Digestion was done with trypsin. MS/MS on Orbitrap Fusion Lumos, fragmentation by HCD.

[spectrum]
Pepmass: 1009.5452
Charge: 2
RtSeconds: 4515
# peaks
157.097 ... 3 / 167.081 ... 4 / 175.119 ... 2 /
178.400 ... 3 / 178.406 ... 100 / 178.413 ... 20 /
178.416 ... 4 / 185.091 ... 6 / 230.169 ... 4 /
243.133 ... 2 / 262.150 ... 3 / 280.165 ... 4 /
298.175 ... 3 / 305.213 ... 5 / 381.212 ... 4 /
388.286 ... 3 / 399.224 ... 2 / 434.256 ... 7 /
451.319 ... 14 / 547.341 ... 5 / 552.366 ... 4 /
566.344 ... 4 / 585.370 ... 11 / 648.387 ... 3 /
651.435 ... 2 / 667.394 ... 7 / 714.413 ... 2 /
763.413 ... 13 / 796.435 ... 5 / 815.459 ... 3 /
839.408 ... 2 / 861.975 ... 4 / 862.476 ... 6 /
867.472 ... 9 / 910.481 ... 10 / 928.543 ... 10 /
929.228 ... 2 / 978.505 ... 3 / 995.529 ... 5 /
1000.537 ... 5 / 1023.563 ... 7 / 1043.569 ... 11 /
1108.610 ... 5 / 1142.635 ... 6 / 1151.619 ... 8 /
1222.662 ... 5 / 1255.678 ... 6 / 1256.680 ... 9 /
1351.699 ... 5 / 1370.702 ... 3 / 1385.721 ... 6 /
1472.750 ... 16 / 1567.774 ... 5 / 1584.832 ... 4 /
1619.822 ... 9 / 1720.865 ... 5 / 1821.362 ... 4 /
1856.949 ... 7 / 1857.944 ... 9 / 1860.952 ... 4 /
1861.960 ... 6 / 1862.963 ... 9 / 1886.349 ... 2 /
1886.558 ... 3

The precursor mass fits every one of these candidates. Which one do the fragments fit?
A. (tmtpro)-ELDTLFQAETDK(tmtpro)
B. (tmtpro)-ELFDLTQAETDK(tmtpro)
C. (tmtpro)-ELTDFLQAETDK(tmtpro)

Answer: C, (tmtpro)-ELTDFLQAETDK(tmtpro). Matched fragment ions of the b and y series: 16 for A, 14 for B and 20 for C.

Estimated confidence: 0.90
Marked peaks: intact tag = 305.213, b1 = 434.256, y1 = 451.319, b2 = 547.341, y2 = 566.344, b3 = 648.387, y3 = 667.394, b4 = 763.413, y4 = 796.435, y5 = 867.472, b5 = 910.481, y6-NH3 = 978.505, y6 = 995.529, precursor-H2O^2 = 1000.537, b6 = 1023.563, y7 = 1108.610, b7 = 1151.619, b8 = 1222.662, y8 = 1255.678, y8 isotope = 1256.680, b9 = 1351.699, y9 = 1370.702, b11 = 1567.774, y11 = 1584.832